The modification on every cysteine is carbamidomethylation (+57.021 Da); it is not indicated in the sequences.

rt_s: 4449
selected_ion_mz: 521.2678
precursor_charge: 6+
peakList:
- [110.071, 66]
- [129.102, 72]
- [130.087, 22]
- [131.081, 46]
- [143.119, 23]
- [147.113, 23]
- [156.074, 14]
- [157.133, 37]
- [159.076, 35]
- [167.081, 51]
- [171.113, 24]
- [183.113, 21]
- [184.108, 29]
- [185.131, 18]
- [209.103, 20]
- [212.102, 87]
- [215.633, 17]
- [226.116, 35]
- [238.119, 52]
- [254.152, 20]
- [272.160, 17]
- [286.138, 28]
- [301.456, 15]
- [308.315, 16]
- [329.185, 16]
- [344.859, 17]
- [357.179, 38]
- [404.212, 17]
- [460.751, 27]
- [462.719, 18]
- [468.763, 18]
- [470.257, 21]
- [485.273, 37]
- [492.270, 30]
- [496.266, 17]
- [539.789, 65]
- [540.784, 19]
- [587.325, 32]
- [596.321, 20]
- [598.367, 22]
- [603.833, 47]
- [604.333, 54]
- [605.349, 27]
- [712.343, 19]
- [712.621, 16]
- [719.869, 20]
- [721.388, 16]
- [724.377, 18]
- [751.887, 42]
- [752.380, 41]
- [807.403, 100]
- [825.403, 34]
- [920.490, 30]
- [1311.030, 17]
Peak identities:
110.071 → H immonium
129.102 → y1-18
130.087 → y1-17
147.113 → y1
254.152 → internal-ALS-18
272.160 → internal-ALS
286.138 → internal-VAD
357.179 → internal-VADA
404.212 → y7^2
460.751 → y8^2
485.273 → b5
492.270 → y4
496.266 → y9^2
539.789 → y10^2
587.325 → b12^2
596.321 → y11^2
598.367 → b6
605.349 → y5
751.887 → b15^2
807.403 → y7
825.403 → b16^2
920.490 → y8
Interpretation: KVADALT[-18.0106]NAVAHVDDM[+15.9949]PNALSALSDLHAHK [less likely, 30%]

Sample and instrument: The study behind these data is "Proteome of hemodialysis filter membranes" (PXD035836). Sample origin: Homo sapiens. The sample: material: hemodialysis membrane eluate; clinical group: end stage renal disease; treatment: hemodialysis; extract: chaotropic buffer elution; time: day 9; method: Orbitrap Exploris 480 with FAIMS. The protease here was trypsin. Fragmentation was carried out by HCD.